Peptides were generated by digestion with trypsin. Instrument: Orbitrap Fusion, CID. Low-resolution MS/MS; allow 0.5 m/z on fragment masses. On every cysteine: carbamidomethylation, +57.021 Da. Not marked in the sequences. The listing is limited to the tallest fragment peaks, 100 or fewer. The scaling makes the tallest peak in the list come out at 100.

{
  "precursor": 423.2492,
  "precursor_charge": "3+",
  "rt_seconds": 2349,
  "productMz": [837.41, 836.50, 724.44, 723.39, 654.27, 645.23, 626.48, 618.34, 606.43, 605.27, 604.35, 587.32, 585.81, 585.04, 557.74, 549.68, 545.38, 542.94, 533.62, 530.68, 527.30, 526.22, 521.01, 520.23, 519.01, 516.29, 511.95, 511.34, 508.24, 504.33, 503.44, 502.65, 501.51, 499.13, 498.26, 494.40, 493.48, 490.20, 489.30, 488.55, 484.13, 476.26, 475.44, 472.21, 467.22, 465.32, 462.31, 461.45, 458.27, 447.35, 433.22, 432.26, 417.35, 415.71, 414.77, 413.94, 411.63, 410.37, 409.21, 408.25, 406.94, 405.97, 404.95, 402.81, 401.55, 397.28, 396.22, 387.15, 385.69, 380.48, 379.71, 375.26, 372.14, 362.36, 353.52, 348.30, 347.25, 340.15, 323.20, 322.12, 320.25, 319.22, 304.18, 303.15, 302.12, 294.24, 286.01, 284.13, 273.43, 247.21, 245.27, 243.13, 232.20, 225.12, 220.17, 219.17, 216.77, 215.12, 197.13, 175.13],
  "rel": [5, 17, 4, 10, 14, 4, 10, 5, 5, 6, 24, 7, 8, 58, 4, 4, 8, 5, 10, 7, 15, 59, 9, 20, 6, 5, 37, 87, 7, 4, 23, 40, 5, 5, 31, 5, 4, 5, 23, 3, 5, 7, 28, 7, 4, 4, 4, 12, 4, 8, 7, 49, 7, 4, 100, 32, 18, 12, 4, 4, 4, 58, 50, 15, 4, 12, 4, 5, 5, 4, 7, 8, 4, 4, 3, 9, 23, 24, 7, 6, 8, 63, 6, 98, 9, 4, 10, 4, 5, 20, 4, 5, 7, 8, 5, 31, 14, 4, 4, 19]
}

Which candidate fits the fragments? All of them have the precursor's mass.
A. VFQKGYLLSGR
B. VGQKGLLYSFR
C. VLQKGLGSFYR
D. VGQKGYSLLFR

A, which is VFQKGYLLSGR. b and y ions matched: 18 for A, 5 for B, 8 for C and 4 for D.

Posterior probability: 90%
Lower-ranked matches: VFQKGYLISGR (10%)
Peak annotations (best match): 511.34 (y9++), 319.22 (y3), 585.04 (y10++), 432.26 (y4), 219.17 (a2), 475.44 (b8++), 347.25 (a3), 247.21 (b2), 175.13 (y1), 836.50 (b7), 216.77 (y4++), 723.39 (b6), 545.38 (y5), 447.35 (y8++), 375.26 (b3), 232.20 (y2), 433.22 (y4 isotope), 837.41 (b7 isotope), 724.44 (b6 isotope)